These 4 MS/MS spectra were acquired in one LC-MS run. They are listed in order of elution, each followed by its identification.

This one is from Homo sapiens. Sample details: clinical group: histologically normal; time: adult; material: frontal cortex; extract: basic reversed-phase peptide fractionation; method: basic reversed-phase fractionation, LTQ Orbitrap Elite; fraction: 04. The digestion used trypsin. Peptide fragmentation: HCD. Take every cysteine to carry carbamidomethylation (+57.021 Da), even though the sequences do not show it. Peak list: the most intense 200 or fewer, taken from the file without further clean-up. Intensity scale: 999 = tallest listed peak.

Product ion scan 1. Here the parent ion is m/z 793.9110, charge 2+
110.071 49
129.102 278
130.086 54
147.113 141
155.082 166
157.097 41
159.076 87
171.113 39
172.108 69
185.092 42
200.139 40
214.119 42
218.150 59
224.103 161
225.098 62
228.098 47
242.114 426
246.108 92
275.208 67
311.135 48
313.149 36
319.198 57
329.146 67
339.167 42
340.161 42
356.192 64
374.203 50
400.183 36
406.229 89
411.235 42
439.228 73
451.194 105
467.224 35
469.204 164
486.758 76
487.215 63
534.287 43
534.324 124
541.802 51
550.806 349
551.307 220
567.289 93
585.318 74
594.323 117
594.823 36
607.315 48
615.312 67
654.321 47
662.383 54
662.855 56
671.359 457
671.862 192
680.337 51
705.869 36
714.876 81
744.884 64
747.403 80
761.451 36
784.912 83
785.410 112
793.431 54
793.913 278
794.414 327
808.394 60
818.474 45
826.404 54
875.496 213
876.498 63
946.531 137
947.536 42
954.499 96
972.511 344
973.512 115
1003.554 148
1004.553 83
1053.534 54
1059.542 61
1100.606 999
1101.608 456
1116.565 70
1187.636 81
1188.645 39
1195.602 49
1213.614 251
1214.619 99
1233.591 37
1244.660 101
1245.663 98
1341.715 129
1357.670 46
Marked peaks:
147.113: y1
275.208: y2
534.324: y5
662.383: y6
761.451: y7
818.474: y8
875.496: y9
946.531: y10
1003.554: y11
1100.606: y12
550.806: y12++
1187.636: y13
594.323: y13++
1244.660: y14
1341.715: y15
671.359: y15++
714.876: y16++
159.076: b2
246.108: b3
400.183: b5
487.215: b6
129.102: y1-H2O
130.086: y1-NH3
541.802: y12-H2O++
585.318: y13-H2O++
705.869: y16-H2O++
228.098: b3-H2O
469.204: b6-H2O
784.912: precursor-H2O++
793.913: precursor++
155.082: internal-PG
157.097: internal-GV
185.092: internal-SP
200.139: internal-AK
214.119: internal-GGV
224.103: internal-GSP-H2O
242.114: internal-GSP
313.149: internal-SPGA
329.146: internal-SPGS
339.167: internal-PGSP
340.161: internal-PGAGG
439.228: internal-PGAGGV
467.224: internal-PGSPGA
551.307: y12++ 13C
594.823: y13++ 13C
671.862: y15++ 13C
785.410: precursor-H2O++ 13C
794.414: precursor++ 13C
876.498: y9 13C
947.536: y10 13C
1004.553: y11 13C
1101.608: y12 13C
1188.645: y13 13C
1245.663: y14 13C
Top hit: TGSPGSPGAGGVQSTAKK, 99%
Modifications: none
Error: +0.9 ppm
Explained intensity: 73%
Cleavages seen: 14 of 17
Source protein: Cytoplasmic dynein 1 light intermediate chain 2 (DYNC1LI2, O43237)
Measured neutral mass: 1585.807 Da

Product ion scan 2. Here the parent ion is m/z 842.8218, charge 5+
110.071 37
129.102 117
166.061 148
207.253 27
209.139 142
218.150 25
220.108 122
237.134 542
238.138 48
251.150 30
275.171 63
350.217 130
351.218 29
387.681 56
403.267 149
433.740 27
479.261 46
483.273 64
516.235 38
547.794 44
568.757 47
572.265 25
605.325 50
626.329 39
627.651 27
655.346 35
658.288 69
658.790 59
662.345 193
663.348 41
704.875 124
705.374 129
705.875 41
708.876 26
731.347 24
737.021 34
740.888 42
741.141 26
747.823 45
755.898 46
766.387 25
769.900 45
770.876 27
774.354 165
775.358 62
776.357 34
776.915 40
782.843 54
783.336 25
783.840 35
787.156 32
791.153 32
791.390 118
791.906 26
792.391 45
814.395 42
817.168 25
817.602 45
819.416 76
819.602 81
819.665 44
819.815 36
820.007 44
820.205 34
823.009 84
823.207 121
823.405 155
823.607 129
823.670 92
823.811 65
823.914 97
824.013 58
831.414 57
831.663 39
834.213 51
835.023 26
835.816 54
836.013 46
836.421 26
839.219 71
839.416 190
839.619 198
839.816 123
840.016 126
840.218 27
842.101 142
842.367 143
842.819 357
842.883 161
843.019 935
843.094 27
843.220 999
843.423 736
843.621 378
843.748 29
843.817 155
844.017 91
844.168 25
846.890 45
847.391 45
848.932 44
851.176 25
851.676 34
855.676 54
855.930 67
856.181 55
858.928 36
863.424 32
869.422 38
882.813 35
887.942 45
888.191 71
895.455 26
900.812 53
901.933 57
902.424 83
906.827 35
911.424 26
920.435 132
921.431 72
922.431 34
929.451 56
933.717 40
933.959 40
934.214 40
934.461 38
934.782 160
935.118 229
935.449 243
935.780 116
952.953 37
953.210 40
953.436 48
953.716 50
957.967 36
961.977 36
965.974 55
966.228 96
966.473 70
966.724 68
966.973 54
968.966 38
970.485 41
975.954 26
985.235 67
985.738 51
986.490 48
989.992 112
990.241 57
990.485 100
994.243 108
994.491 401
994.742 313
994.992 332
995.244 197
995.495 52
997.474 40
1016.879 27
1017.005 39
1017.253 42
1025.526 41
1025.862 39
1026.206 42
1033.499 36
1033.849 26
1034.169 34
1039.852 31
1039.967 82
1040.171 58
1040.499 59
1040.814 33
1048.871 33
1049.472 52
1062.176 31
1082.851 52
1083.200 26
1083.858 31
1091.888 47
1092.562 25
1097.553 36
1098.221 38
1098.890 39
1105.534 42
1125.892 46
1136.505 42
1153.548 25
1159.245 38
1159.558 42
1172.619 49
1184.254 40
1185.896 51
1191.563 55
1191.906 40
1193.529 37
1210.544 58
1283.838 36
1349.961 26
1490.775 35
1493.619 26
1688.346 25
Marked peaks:
218.150: y2
275.171: y3
403.267: y4
605.325: y6
662.345: y7
791.390: y8
920.435: y9
1049.472: y10
1136.505: y11
568.757: y11++
1193.529: y12
1493.619: y16
782.843: y17++
846.890: y18++
1039.967: y21++
902.424: y26+++
934.782: y27+++
823.009: y38^5
237.134: b2
350.217: b3
479.261: b4
483.273: b8++
547.794: b9++
704.875: b12++
882.813: b22+++
1025.526: b28+++
1097.553: b30+++
129.102: y1-H2O
774.354: y8-NH3
387.681: y8-NH3++
516.235: y10-H2O++
209.139: a2
839.219: precursor-H2O^5
839.416: precursor-NH3^5
842.819: precursor^5
110.071: imm H
238.138: b2 13C
351.218: b3 13C
663.348: y7 13C
705.374: b12++ 13C
705.875: b12++ 13C2
775.358: y8-NH3 13C
776.357: y8-NH3 13C2
792.391: y8 13C
823.207: y38^5 13C
823.405: y38^5 13C2
823.607: y38^5 13C3
839.619: precursor-NH3^5 13C
839.816: precursor-NH3^5 13C2
840.016: precursor-NH3^5 13C3
843.019: precursor^5 13C
843.220: precursor^5 13C2
843.423: precursor^5 13C3
847.391: y18++ 13C
921.431: y9 13C
922.431: y9 13C2
935.118: y27+++ 13C
935.449: y27+++ 13C2
935.780: y27+++ 13C3
1025.862: b28+++ 13C
Top hit: VHLEKETKEEGKPLQQEKEKEKAGGEGGSEEEGSDKGAK, 90%
Modifications: none
Error: +1.3 ppm
Explained intensity: 51%
Cleavages seen: 22 of 38
Source protein: Neurofilament medium polypeptide (NEFM, P07197)
Measured neutral mass: 4209.073 Da

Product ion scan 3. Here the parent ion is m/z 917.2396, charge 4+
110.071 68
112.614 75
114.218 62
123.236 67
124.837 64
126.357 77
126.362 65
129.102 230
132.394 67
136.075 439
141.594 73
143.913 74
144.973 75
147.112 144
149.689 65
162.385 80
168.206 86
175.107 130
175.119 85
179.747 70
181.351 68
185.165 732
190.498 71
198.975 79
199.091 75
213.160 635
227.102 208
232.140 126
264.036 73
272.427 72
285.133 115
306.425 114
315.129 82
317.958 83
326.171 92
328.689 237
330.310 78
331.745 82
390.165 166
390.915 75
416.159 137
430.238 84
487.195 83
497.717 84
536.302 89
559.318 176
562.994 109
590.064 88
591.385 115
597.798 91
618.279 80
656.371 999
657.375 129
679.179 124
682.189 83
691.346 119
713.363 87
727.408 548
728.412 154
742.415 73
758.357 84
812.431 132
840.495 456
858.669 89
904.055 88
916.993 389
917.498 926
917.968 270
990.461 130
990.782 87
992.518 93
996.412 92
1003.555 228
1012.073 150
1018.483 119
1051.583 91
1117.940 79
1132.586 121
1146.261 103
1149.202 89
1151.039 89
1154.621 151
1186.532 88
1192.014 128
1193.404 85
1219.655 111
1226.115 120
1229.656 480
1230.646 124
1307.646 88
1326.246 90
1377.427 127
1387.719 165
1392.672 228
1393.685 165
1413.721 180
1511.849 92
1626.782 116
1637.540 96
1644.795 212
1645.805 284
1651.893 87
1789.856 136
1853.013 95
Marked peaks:
175.119: y1
232.140: y2
559.318: y5
656.371: y6
328.689: y6++
727.408: y7
840.495: y8
1003.555: y9
1229.656: y11
1387.719: y13
1644.795: y15
213.160: b2
812.431: b7
1651.893: b15
1413.721: b25++
1626.782: y15-H2O
1051.583: b19-NH3++
185.165: a2
227.102: internal-EP
285.133: internal-FH
326.171: internal-PEV
390.165: internal-PEY
416.159: internal-PCGT
487.195: internal-SDFH
110.071: imm H
136.075: imm Y
657.375: y6 13C
728.412: y7 13C
1645.805: y15 13C
Top hit: IVISDFHLAKLEN[Deamidated]GLIKEPCGTPEYLAPEVVGR, 90%
Modifications: deamidation on N13
Error: +3.2 ppm
Explained intensity: 47%
Cleavages seen: 13 of 32
Source protein: CaM kinase-like vesicle-associated protein (CAMKV, Q8NCB2)
Measured neutral mass: 3664.929 Da

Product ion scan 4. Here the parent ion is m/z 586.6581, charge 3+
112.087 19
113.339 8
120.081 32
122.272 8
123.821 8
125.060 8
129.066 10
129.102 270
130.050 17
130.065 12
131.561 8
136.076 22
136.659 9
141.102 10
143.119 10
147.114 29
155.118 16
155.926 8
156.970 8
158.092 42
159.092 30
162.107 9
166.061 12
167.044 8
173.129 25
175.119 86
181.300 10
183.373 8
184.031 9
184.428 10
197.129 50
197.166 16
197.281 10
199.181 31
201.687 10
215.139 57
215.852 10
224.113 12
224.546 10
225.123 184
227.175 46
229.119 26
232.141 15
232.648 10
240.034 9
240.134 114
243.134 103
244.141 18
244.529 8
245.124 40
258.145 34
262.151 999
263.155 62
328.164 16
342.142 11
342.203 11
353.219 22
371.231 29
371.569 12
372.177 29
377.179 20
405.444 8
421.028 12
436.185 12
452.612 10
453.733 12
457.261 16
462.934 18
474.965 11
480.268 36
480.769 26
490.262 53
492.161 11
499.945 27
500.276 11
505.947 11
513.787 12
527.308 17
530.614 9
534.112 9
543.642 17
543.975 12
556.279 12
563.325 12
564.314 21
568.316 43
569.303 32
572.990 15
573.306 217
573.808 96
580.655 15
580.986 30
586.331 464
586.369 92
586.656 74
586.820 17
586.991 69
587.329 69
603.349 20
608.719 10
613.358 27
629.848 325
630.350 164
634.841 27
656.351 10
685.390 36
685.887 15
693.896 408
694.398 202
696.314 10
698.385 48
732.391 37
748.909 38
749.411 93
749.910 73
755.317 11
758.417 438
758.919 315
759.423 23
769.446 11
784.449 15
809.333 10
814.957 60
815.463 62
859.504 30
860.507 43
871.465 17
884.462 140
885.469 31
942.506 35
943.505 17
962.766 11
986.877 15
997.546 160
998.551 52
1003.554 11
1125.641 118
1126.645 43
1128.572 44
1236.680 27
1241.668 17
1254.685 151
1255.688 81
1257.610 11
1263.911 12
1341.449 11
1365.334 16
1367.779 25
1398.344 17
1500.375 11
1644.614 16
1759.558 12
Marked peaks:
175.119: y1
262.151: y2
377.179: y3
490.262: y4
603.349: y5
732.391: y6
480.268: y8++
573.306: y9++
629.848: y10++
693.896: y11++
462.934: y11+++
758.417: y12++
505.947: y12+++
814.957: y13++
543.642: y13+++
130.050: b1
243.134: b2
372.177: b3
613.358: b5
513.787: b8++
748.909: b12++
158.092: y1-NH3
244.141: y2-H2O
245.124: y2-NH3
871.465: y7-NH3
942.506: y8-NH3
1128.572: y9-NH3
1241.668: y10-NH3
749.411: y12-H2O++
225.123: b2-H2O
569.303: b9-H2O++
215.139: a2
580.655: precursor-H2O+++
580.986: precursor-NH3+++
586.656: precursor+++
199.181: internal-IL-CO
227.175: internal-IL
229.119: internal-LD
240.134: internal-EK-H2O
258.145: internal-EK
342.203: internal-ILD
353.219: internal-IEK-H2O
371.231: internal-IEK
527.308: internal-IWAR
112.087: imm R-NH3
159.092: imm W
263.155: y2 13C
480.769: y8++ 13C
543.975: y13+++ 13C
573.808: y9++ 13C
586.991: precursor+++ 13C
587.329: precursor+++ 13C2
630.350: y10++ 13C
694.398: y11++ 13C
749.910: y12-H2O++ 13C
758.919: y12++ 13C
759.423: y12++ 13C2
815.463: y13++ 13C
943.505: y8-NH3 13C
Top hit: [Acetyl]-SIEKIWAREILDSR, 99%
Modifications: acetylation on the N-terminus
Error: +3.0 ppm
Explained intensity: 65%
Cleavages seen: 12 of 13
Source protein: Gamma-enolase (ENO2, P09104)
Measured neutral mass: 1756.952 Da